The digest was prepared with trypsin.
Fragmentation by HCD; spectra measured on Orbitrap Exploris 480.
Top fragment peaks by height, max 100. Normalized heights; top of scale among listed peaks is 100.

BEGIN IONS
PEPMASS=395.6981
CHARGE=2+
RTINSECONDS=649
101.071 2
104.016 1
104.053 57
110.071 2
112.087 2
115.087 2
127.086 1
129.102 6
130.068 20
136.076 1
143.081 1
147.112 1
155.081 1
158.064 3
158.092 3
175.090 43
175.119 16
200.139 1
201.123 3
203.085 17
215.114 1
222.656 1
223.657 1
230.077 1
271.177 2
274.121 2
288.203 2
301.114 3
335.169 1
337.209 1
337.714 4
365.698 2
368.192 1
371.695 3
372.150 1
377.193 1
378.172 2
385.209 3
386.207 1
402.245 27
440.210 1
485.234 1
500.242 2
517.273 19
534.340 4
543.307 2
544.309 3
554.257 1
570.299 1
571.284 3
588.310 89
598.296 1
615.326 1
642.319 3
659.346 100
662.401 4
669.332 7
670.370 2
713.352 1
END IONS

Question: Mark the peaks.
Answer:
  104.053 imm(M)
  112.087 imm(R-NH3)
  115.087 internal-AA-CO
  143.081 internal-AA
  158.092 y1-NH3
  175.090 a2
  175.119 y1
  203.085 b2
  230.077 internal-DN
  271.177 y2-NH3
  274.121 b3
  288.203 y2
  301.114 internal-ADN
  372.150 internal-AADN
  402.245 y3
  500.242 y4-NH3
  517.273 y4
  570.299 y5-H2O
  571.284 y5-NH3
  588.310 y5
  642.319 y6-NH3
  659.346 y6

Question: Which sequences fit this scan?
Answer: MAADNLR
How sure: 0.99

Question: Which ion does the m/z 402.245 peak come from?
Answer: Ion y3 is the peak at m/z 402.245: the last 3 residues (NLR), charge 1+.

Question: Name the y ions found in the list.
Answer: y1, y2, y3, y4, y5 and y6.

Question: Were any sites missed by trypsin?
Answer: Missed sites: 0.